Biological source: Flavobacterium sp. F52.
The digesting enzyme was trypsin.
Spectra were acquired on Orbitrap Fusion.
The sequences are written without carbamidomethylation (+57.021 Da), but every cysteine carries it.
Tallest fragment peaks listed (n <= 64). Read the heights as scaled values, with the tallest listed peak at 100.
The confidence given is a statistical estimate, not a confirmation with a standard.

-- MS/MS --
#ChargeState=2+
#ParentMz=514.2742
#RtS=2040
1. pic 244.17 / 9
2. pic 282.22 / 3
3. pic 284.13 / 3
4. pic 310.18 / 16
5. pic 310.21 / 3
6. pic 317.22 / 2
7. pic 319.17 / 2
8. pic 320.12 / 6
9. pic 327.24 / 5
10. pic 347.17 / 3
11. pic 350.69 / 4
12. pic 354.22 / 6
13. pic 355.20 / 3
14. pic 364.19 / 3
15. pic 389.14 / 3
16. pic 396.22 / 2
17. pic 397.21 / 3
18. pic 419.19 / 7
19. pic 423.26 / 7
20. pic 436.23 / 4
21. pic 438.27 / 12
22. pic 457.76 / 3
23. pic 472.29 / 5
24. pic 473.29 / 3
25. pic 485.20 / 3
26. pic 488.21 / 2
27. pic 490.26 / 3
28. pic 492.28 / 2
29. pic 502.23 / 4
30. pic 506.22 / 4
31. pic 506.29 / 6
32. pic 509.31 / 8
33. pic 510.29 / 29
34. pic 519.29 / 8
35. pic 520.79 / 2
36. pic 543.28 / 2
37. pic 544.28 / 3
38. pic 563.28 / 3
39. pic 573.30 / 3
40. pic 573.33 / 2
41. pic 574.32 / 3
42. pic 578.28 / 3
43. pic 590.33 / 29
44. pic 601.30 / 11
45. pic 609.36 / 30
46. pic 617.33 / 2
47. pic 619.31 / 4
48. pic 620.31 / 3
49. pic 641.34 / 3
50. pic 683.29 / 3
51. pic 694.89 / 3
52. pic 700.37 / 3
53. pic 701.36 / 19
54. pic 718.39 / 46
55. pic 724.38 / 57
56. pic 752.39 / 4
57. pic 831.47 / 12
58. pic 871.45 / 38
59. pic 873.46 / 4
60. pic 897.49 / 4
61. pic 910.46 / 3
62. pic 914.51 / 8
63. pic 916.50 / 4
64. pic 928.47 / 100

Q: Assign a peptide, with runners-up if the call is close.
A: VGFDVSLYK (confident)

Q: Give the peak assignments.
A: 310.18: y(2); 320.12: int. GFD; 364.19: int. SLY; 419.19: b(4); 423.26: y(3); 436.23: y(7)²⁺; 492.28: y(4)-H2O; 510.29: y(4); 609.36: y(5); 724.38: y(6); 871.45: y(7); 910.46: y(8)-H2O; 928.47: y(8)

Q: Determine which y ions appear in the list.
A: y2, y3, y4, y5, y6, y7 and y8.

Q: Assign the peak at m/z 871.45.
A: The identity of the m/z 871.45 peak is y(7): the last 7 residues (FDVSLYK), charge 1+.

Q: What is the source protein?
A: TonB-linked outer membrane protein, SusC/RagA family (SAMN02927916_3564, A0ABY0M307, Flavobacterium anhuiense), residues 759 to 767.

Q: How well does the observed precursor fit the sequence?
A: Error -4.6 ppm vs. calculated m/z 514.2766.